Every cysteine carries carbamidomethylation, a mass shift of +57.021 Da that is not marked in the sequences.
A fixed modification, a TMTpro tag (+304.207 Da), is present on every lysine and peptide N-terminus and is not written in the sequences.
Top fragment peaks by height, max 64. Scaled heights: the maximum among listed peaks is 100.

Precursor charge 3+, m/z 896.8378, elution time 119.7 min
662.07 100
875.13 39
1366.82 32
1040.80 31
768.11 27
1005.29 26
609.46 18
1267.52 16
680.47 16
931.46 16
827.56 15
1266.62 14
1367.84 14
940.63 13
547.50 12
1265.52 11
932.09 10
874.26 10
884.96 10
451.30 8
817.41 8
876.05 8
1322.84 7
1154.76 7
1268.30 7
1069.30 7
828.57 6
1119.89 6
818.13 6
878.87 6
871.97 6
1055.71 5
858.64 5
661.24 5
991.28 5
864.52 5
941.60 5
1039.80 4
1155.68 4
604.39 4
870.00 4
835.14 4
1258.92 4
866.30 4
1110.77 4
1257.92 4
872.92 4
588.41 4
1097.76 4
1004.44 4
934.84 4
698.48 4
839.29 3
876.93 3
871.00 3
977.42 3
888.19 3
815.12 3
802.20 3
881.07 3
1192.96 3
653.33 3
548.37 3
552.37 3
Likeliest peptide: LQKDNDPDVDLFAGTK - confident
Mods: only the fixed ones | Chemical formula: C101[13C]21H197N23[15N]6O37 | Calculated monoisotopic mass: 2687.4952 Da | Mass error: -1.3 ppm | Share of listed intensity explained: 67% | Cleavages seen: 11 of 15 | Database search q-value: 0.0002 | Observed mass: 2687.492 Da | Order taken from the database: L1-D4, P7-D8
Matched peaks:
662.07 100 "b6^2"
875.13 39 "b10^2"
1366.82 32 "y10"
1040.80 31 "b13^2"
768.11 27 "b8^2"
1005.29 26 "b12^2"
609.46 18 "y3"
1267.52 16 "?"
680.47 16 "y4"
931.46 16 "b11^2"
827.56 15 "y5"
1266.62 14 "?"
1367.84 14 "y10 iso1"
940.63 13 "y6"
547.50 12 "b4^2"
1265.52 11 "?"
932.09 10 "?"
874.26 10 "?"
884.96 10 "?"
451.30 8 "y1"
817.41 8 "b9^2"
876.05 8 "?"
1322.84 7 "b6"
1154.76 7 "y8"
1268.30 7 "?"
1069.30 7 "b14^2"
828.57 6 "y5 iso1"
1119.89 6 "b15^2"
818.13 6 "?"
878.87 6 "?"
871.97 6 "?"
1055.71 5 "y7"
858.64 5 "?"
661.24 5 "?"
991.28 5 "?"
864.52 5 "?"
941.60 5 "y6 iso1"
1039.80 4 "?"
1155.68 4 "y8 iso1"
604.39 4 "b5^2"
870.00 4 "?"
835.14 4 "?"
1258.92 4 "?"
866.30 4 "?"
1110.77 4 "?"
1257.92 4 "?"
872.92 4 "?"
588.41 4 "?"
1097.76 4 "?"
1004.44 4 "?"
934.84 4 "?"
698.48 4 "?"
839.29 3 "?"
876.93 3 "?"
871.00 3 "?"
977.42 3 "?"
888.19 3 "?"
815.12 3 "?"
802.20 3 "?"
881.07 3 "?"
1192.96 3 "?"
653.33 3 "?"
548.37 3 "?"
552.37 3 "y2"

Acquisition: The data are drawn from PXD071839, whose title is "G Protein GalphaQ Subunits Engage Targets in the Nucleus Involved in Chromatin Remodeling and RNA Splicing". Sample source (organism): Homo sapiens. Experimental condition: strain: HEK293A; material: cells; extract: streptavidin pulldown of biotinylated proteins; multiplexed conditions: Galphaq(Q209L)-TurboID, Galphaq(wild type)-TurboID, TurboID-CaaX control. Proteolytic enzyme: trypsin. MS/MS on Orbitrap Fusion, fragmentation by CID. Fragments were measured at unit resolution, so match them within 0.5 m/z.